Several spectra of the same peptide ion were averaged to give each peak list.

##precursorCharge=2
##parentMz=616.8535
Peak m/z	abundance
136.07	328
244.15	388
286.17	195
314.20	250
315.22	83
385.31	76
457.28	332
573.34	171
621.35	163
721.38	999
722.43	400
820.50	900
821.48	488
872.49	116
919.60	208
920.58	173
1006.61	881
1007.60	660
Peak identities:
457.28 y4
721.38 y6 +TY
820.50 y7 +V
919.60 y8 +V
1006.61 y9 +S
314.20 b3 +LLS
286.17 a3
385.31 a4
136.07 imm Y
722.43 y6 M+1
821.48 y7 M+1
1007.60 y9 M+1
Likeliest peptide: LLSVVTYGQPR
Probability: 0.99
Molecular formula: C56H93N15O16; Theoretical neutral mass: 1231.6925 Da; Explained intensity: 84%; Bond coverage: 5 of 10; Stretches of unproven order: T6-Y7, G8-R11

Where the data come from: The sample is from Zea mays. Fragmentation was carried out by HCD. Low-resolution MS/MS; allow 0.5 m/z on fragment masses.